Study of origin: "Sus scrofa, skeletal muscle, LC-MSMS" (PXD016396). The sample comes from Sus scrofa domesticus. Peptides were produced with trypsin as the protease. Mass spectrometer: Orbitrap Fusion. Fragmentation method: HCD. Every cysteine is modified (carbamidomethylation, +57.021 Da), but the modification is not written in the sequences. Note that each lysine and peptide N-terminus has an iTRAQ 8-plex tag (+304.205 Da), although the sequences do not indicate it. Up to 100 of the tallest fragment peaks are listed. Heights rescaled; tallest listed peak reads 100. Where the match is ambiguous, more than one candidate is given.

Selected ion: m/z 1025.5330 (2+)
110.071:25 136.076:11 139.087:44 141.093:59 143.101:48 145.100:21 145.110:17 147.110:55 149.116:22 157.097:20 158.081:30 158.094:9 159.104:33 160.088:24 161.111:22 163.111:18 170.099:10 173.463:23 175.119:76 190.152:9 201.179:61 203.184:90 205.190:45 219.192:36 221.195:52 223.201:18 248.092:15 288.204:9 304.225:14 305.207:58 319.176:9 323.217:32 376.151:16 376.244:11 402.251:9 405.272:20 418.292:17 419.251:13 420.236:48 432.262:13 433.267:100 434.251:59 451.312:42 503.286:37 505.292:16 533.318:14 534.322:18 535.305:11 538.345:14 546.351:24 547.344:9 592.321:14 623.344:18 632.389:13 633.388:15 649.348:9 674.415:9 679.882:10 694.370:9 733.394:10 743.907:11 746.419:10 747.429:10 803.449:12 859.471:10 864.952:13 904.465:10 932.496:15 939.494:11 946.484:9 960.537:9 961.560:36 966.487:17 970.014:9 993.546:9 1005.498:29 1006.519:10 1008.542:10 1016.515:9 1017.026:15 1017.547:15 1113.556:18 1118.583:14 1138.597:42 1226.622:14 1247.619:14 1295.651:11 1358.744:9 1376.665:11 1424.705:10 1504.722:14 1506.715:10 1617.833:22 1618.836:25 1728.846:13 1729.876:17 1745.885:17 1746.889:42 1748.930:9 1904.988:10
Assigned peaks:
158.094 → y1-NH3
175.119 → y1
319.176 → y3
405.272 → a1
432.262 → y4
433.267 → b1
503.286 → y5
546.351 → b2
674.415 → b3
733.394 → y7
803.449 → b4
904.465 → y9
932.496 → b5
1005.498 → y10
1016.515 → precursor-H2O++
1017.026 → precursor-NH3++
1118.583 → y11
1247.619 → y12
1376.665 → y13
1504.722 → y14
1617.833 → y15
1618.836 → b12
Likeliest peptide: QIQEEITGNTEALSGR 0.99
Monoisotopic mass: 2049.0645 Da
Mass error: -6.4 ppm
Share of listed intensity explained: 23%
Bonds covered: 12 of 15
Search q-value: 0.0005